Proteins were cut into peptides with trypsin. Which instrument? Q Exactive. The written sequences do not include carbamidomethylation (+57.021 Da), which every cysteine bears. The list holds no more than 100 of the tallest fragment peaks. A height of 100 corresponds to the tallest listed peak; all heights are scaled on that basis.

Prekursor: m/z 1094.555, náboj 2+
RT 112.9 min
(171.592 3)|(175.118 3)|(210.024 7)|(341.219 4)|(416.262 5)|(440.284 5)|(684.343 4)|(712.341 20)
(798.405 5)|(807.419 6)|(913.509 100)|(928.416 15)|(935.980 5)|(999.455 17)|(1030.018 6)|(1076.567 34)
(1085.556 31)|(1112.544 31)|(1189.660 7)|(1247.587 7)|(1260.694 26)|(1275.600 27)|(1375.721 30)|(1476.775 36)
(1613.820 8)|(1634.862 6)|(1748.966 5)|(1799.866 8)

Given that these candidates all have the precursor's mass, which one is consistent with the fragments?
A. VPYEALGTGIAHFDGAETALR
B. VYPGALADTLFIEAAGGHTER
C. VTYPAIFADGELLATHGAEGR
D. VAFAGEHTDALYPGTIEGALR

VAFAGEHTDALYPGTIEGALR, choice D. b and y ions that find a matching peak: 1 for A, 1 for B, 1 for C and 17 for D.

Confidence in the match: very strong
Peak assignments: 175.118 -> y1 | 416.262 -> y4 | 684.343 -> a7 | 712.341 -> b7 | 798.405 -> y15-H2O^2 | 807.419 -> y15^2 | 913.509 -> y9 | 928.416 -> b9 | 935.980 -> y18^2 | 999.455 -> b10 | 1076.567 -> y10 | 1085.556 -> precursor-H2O^2 | 1112.544 -> b11 | 1189.660 -> y11 | 1260.694 -> y12 | 1275.600 -> b12 | 1375.721 -> y13 | 1476.775 -> y14 | 1613.820 -> y15 | 1799.866 -> y17